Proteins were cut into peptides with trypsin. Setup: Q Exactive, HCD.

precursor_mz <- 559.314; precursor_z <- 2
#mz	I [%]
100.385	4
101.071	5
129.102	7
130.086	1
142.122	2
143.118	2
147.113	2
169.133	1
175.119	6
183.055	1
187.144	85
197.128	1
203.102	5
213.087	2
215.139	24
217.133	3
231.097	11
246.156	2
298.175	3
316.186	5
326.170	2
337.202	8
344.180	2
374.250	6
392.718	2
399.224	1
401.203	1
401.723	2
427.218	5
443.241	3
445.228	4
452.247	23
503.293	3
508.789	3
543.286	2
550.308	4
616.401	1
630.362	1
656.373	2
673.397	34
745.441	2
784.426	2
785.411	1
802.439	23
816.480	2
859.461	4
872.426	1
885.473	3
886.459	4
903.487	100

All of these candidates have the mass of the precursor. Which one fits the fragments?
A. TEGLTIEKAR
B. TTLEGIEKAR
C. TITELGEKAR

C
Matched b and y ions stand at 7 for A, 12 for B and 14 for C.

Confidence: 0.99
Assigned peaks: y1 (175.119), a2 (187.144), b2-H2O (197.128), internal TE-CO (203.102), internal TE-H2O (213.087), b2 (215.139), internal TE (231.097), y2 (246.156), b3-H2O (298.175), b3 (316.186), internal ITE-H2O (326.170), y6(2+) (337.202), internal ITE (344.180), y3 (374.250), y7-H2O(2+) (392.718), internal TELG (401.203), y7(2+) (401.723), b4-H2O (427.218), y8-H2O(2+) (443.241), b4 (445.228), y8(2+) (452.247), y4 (503.293), y9(2+) (508.789), y5-NH3 (543.286), prec-H2O(2+) (550.308), y6-NH3 (656.373), y6 (673.397), y7-H2O (784.426), y7-NH3 (785.411), y7 (802.439), y8-H2O (885.473), y8-NH3 (886.459), y8 (903.487)